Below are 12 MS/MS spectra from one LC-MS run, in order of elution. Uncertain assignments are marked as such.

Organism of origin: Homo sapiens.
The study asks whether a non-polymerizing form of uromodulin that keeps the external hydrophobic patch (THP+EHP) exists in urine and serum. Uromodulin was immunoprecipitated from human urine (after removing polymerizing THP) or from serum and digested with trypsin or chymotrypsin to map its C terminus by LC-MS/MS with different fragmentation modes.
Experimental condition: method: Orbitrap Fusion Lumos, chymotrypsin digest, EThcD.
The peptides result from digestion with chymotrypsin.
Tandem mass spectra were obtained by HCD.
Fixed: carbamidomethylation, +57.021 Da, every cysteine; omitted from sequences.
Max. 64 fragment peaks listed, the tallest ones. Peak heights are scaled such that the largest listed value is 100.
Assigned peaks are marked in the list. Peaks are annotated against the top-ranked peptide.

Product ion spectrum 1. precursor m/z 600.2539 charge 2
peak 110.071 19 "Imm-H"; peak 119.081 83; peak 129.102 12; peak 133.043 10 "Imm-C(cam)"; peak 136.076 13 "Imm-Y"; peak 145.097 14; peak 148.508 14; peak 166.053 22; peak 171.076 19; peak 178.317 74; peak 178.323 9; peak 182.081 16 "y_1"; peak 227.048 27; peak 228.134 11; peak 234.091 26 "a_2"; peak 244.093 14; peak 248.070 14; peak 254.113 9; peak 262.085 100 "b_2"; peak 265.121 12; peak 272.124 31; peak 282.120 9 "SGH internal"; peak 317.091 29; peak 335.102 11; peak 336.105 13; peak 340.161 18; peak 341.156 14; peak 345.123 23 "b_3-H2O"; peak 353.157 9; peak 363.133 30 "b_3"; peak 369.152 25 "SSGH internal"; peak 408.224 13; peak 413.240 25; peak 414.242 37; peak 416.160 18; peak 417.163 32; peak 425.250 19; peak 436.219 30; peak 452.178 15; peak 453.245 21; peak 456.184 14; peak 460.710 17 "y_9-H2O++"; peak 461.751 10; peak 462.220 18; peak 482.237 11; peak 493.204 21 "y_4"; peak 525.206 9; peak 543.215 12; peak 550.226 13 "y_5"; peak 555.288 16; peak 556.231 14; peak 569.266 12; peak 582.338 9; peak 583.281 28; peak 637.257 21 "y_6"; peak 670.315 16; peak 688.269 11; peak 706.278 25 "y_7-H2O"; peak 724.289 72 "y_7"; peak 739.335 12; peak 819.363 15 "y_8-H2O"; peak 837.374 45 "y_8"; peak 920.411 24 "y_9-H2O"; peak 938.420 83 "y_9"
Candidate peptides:
- TCTLSSGHSSY (very high)

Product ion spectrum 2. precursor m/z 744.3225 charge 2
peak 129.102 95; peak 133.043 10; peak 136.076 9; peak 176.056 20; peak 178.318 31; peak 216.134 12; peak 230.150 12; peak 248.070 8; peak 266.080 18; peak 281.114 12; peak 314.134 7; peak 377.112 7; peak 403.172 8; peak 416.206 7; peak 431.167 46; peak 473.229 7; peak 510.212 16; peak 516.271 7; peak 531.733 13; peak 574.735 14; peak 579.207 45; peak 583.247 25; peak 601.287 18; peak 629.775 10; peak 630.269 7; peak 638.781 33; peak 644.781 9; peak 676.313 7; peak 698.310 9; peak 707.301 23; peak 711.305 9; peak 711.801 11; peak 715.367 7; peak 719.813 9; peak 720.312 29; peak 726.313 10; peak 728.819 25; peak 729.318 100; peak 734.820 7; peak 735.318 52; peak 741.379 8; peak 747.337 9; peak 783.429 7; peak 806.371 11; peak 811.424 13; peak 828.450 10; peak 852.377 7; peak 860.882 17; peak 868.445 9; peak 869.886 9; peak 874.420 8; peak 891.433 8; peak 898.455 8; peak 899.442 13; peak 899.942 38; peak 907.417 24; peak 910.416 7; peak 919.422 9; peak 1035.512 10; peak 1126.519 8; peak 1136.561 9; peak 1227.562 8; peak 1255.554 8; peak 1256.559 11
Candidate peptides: no confident match

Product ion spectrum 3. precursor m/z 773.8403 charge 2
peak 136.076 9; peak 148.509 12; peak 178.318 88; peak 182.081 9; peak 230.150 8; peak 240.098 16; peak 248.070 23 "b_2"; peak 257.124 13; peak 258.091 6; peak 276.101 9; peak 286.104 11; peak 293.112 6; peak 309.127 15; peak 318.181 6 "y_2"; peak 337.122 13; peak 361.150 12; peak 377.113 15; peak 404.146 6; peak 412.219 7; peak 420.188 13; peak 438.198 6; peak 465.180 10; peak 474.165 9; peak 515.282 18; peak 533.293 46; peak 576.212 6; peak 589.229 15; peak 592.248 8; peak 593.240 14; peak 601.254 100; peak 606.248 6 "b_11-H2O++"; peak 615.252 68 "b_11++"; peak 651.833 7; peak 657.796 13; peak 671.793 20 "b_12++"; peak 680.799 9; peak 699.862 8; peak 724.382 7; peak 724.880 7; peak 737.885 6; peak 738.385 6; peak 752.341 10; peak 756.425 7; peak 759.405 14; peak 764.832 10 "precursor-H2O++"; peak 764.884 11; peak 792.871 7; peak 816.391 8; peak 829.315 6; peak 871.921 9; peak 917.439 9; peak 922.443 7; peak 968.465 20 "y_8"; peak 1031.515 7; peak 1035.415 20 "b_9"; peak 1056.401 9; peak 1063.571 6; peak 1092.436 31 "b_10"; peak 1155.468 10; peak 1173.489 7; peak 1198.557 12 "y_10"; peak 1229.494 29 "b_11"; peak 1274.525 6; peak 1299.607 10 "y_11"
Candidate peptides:
- SCTTEGRQDGHLW (very high)

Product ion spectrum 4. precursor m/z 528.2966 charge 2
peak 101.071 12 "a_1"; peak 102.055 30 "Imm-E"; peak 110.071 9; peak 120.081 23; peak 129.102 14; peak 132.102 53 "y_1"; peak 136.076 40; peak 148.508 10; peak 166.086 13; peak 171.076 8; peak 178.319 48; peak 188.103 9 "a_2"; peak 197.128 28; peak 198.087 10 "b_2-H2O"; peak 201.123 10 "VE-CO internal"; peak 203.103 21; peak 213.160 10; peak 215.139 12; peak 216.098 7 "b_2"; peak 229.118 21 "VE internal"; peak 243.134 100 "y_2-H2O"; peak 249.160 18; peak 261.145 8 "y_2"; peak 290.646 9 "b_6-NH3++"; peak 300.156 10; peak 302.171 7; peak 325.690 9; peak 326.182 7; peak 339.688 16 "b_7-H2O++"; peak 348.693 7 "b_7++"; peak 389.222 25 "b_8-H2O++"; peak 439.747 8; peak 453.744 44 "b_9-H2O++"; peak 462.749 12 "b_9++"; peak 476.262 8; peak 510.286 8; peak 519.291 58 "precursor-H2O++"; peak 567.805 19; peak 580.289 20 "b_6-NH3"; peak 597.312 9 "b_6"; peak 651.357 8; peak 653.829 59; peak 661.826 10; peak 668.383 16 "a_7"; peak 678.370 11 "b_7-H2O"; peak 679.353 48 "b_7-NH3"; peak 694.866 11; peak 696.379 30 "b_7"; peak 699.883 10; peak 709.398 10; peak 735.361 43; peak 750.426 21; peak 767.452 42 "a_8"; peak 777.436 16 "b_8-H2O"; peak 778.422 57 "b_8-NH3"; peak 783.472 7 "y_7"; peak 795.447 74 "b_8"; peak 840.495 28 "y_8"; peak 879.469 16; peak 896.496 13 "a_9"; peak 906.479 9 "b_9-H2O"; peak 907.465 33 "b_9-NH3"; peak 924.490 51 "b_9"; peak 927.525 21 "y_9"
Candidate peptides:
- QSGPRAVVEL (very high)

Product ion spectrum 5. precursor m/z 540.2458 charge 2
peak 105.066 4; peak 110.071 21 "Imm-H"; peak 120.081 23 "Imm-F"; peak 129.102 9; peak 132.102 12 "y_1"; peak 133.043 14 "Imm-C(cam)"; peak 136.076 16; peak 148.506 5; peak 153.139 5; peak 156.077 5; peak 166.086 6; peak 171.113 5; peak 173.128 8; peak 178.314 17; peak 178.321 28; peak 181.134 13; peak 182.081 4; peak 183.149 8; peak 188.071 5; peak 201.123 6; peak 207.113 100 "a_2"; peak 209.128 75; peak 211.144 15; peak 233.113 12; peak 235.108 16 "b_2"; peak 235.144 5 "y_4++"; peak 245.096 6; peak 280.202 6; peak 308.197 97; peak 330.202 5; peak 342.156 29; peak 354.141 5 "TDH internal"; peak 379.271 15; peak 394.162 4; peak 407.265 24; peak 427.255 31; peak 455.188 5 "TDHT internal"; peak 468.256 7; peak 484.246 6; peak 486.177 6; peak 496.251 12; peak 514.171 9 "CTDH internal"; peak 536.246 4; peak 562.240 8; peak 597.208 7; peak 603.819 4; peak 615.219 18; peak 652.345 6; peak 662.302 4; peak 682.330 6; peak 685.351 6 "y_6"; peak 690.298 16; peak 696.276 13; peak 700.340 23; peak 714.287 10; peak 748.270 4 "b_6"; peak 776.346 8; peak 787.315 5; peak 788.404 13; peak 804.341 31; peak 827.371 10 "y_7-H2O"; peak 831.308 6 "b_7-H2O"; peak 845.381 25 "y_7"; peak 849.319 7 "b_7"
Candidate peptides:
- SFCTDHTVL (high)

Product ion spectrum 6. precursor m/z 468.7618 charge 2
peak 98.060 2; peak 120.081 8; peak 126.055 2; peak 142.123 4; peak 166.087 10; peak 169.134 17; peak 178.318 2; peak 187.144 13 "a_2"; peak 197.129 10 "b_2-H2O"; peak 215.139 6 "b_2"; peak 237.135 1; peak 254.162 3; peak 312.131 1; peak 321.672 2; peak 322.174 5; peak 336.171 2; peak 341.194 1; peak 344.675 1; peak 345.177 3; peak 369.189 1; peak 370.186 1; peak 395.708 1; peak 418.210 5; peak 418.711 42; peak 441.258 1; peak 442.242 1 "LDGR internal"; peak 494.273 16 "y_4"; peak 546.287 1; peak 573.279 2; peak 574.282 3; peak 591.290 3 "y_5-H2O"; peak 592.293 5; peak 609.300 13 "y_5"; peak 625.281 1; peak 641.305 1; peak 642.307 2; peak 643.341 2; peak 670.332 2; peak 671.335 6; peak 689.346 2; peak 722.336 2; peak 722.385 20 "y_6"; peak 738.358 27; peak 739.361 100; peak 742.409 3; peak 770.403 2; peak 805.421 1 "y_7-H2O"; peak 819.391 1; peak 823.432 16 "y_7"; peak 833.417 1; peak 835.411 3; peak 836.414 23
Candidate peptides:
- ITLDGRVY (high)

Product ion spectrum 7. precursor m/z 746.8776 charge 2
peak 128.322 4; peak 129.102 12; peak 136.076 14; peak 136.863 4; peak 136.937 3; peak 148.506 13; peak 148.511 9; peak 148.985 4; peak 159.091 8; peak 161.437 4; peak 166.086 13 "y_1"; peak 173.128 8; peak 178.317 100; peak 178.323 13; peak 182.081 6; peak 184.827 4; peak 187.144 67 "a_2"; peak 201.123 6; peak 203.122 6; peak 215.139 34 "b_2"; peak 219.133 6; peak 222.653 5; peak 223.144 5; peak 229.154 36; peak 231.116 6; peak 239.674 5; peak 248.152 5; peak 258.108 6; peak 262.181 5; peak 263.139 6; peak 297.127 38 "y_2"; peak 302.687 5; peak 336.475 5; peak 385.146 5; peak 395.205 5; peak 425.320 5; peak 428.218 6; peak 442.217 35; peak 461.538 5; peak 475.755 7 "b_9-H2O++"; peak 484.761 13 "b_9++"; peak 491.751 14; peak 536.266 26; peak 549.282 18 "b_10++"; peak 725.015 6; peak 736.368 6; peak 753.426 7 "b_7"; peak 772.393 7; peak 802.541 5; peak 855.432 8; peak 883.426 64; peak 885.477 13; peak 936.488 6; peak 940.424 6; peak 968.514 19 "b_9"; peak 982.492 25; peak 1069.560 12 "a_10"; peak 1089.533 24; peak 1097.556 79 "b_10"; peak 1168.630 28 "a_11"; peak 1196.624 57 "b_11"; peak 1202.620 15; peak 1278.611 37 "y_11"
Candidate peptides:
- TLPRSPTSQEVMF (high)

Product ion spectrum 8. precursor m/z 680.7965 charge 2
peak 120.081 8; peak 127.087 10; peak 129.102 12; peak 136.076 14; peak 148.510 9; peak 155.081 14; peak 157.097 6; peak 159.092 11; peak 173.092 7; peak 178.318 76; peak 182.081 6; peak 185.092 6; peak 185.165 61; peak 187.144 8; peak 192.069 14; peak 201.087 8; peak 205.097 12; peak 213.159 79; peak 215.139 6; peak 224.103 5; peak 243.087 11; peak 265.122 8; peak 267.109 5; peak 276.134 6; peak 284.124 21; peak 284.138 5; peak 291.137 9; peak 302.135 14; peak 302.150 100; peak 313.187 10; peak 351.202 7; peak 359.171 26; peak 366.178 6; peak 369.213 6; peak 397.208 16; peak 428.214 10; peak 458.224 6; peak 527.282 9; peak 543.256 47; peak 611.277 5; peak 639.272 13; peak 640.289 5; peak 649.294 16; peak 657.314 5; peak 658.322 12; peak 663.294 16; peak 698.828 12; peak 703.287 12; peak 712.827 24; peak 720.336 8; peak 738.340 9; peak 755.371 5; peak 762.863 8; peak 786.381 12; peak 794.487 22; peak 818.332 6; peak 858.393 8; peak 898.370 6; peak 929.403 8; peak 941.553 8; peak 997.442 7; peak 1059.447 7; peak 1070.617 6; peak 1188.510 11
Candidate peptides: not identified

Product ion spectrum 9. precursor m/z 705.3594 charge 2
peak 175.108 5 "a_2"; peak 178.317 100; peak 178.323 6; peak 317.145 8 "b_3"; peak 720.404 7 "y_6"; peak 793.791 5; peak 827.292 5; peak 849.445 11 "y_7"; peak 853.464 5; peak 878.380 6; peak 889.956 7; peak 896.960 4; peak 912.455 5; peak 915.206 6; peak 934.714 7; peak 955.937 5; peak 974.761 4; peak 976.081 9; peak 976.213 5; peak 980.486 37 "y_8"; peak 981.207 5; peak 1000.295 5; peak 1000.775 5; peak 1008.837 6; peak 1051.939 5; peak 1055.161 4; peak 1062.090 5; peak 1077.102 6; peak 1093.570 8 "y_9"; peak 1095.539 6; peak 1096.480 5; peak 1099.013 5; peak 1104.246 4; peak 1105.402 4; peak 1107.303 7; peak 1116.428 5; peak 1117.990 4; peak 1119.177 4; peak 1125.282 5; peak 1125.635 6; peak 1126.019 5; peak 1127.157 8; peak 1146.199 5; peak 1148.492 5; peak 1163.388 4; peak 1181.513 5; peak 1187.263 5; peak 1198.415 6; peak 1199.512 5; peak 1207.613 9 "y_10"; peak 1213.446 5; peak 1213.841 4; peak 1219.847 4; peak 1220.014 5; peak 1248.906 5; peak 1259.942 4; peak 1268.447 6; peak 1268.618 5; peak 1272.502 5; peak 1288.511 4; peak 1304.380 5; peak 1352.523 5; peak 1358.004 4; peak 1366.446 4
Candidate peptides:
- TTNIMEILRGDF (high)

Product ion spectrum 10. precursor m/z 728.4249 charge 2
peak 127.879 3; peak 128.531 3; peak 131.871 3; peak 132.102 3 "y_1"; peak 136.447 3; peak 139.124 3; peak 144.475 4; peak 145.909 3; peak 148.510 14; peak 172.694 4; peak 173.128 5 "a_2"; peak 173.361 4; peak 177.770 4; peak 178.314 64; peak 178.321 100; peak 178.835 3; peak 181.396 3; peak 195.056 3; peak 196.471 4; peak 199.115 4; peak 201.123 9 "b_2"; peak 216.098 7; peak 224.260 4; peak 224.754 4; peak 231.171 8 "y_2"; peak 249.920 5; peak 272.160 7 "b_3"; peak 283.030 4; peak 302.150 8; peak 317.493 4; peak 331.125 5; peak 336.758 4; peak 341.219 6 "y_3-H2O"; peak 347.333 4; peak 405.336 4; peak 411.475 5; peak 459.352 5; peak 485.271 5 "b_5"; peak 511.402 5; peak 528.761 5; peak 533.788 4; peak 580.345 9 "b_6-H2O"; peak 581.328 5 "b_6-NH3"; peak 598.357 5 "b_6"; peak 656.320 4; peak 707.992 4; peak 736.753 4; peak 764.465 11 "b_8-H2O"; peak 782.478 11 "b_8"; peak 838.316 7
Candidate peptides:
- SLAVNLIAIDSQVL (very high)

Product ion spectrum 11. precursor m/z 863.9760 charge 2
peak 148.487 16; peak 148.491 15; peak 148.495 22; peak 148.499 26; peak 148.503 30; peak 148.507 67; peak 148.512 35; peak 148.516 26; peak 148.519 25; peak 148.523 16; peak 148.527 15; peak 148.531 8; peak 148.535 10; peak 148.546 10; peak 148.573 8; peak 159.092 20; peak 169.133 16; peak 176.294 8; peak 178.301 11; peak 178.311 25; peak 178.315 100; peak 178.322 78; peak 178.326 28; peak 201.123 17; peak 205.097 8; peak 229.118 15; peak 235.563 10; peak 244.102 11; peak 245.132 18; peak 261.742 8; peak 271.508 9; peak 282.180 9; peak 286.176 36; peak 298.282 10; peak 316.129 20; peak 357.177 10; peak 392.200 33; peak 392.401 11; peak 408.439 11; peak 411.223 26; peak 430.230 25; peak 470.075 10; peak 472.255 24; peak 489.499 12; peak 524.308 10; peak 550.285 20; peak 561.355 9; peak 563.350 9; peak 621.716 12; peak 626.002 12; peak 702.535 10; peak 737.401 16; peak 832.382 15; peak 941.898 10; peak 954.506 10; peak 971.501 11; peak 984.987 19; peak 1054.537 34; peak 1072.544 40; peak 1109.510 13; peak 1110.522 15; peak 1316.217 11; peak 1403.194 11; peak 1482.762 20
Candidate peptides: unidentified

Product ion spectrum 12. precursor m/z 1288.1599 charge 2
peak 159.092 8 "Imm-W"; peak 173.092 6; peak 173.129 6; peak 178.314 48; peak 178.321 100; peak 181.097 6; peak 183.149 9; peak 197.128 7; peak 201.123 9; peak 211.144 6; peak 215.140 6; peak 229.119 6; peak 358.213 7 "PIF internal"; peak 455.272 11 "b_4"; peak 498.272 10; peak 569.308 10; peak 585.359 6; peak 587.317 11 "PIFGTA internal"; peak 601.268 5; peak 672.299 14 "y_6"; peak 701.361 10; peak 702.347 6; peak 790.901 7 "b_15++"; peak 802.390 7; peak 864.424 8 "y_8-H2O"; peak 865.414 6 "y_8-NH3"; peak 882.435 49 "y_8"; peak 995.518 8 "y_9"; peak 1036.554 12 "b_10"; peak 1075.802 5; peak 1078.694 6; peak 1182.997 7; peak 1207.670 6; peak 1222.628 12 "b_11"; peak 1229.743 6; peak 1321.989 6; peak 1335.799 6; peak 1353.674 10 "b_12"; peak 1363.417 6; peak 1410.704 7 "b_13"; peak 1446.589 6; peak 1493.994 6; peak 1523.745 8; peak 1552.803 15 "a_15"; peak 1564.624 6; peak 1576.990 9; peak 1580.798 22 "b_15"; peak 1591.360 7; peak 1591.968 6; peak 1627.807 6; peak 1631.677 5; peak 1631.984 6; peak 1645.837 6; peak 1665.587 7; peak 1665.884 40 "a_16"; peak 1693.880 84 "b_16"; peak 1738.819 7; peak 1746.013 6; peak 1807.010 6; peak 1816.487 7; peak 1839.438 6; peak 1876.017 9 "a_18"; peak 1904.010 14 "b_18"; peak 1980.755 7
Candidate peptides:
- VRQAPGQGLEWMGGIIPIFGTANY (high)